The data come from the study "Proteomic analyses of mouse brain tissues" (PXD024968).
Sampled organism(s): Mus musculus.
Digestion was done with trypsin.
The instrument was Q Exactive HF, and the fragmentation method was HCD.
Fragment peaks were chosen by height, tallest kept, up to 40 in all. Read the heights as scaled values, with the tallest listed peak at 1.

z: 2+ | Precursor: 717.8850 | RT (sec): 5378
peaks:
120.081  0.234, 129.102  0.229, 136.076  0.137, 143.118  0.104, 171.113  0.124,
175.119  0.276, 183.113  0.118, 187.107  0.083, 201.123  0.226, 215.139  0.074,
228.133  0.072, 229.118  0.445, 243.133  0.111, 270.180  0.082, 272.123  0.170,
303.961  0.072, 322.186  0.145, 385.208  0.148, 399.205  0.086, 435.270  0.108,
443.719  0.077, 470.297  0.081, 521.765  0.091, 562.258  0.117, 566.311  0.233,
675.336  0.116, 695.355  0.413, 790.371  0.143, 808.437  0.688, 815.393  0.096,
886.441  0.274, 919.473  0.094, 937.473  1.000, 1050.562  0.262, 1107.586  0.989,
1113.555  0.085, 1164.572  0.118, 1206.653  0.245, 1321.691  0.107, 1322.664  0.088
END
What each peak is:
y1 +R: 175.12
y2 +F: 322.19
y3 +L: 435.27
y4 +M: 566.31
y5 +E: 695.36
y6 +L: 808.44
y7 +E: 937.47
y8 +L: 1050.56
y9 +G: 1107.59
y10 +V: 1206.65
y11 +D: 1321.69
b2 +LD: 229.12
b4 +VG: 385.21
y7-H2O: 919.47
a2: 201.12
int GL-CO: 143.12
int GL: 171.11
int LE-CO: 215.14
int LE: 243.13
int VGL: 270.18
int DVG: 272.12
immonium F: 120.08
Rank 1: LDVGLELEMLFR
P(correct): 99%
Elemental formula: C65H107N15O19S | Calculated monoisotopic mass: 1433.7588 Da | Backbone bonds with an ion: 11 of 11 | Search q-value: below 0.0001 | From protein: Sarcalumenin (Srl, Q7TQ48) | Residues: 229-240 | Precursor neutral mass: 1433.755 Da | Order taken from the database: none